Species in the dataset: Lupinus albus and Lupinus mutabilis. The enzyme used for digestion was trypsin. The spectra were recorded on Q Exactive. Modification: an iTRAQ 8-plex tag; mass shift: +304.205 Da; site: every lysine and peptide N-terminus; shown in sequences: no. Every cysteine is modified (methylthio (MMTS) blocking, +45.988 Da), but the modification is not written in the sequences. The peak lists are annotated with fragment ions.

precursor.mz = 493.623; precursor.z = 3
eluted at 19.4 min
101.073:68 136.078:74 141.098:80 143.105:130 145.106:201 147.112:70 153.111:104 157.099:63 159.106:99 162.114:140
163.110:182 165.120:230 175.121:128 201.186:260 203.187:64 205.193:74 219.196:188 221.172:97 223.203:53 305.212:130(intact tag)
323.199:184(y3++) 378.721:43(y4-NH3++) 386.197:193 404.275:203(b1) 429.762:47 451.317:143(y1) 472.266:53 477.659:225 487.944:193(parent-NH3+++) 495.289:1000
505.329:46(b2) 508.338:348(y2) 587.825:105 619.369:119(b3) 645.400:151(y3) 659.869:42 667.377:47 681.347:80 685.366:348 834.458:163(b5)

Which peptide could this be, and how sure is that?
* VTNSQHGK, probability 0.99

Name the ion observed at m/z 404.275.
The signal at m/z 404.275 corresponds to b1, namely the first residue (V), charge 1+.

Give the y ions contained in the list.
y1, y2 and y3.